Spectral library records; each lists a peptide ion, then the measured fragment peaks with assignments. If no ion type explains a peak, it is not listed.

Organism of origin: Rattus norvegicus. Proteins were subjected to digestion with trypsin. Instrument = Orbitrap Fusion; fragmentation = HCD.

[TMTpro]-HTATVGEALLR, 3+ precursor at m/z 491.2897
	(145.097, 79) (internal TA-CO)
	(158.092, 87) (y_1-NH3)
	(159.076, 35) (internal GE-CO)
	(173.092, 66) (internal TA)
	(173.128, 168) (internal TV-CO)
	(175.119, 436) (y_1)
	(187.071, 82) (internal GE)
	(201.123, 35) (internal TV)
	(221.640, 761) (b_1²⁺)
	(258.108, 270) (internal GEA)
	(263.159, 999) (b_2-H2O²⁺)
	(271.176, 189) (y_2-NH3)
	(272.164, 681) (b_2²⁺)
	(288.203, 78) (y_2)
	(298.677, 285) (b_3-H2O²⁺)
	(305.214, 167) (intact tag)
	(307.683, 206) (b_3²⁺)
	(349.201, 649) (b_4-H2O²⁺)
	(357.177, 42) (internal VGEA)
	(358.206, 98) (b_4²⁺)
	(371.192, 97) (internal GEAL)
	(384.261, 67) (y_3-NH3)
	(401.287, 68) (y_3)
	(414.278, 221) (a_1)
	(436.252, 34) (b_6²⁺)
	(442.273, 660) (b_1)
	(455.298, 36) (y_4-NH3)
	(472.324, 351) (y_4)
	(525.310, 36) (b_2-H2O)
	(543.320, 86) (b_2)
	(596.347, 46) (b_3-H2O)
	(601.367, 109) (y_5)
	(614.358, 80) (b_3)
	(641.362, 46) (y_6-NH3)
	(658.388, 897) (y_6)
	(697.395, 66) (b_4-H2O)
	(757.456, 315) (y_7)
	(814.478, 39) (b_5)
	(858.504, 338) (y_8)
	(929.541, 97) (y_9)
	(1030.589, 34) (y_10)
Chance of being right: 99%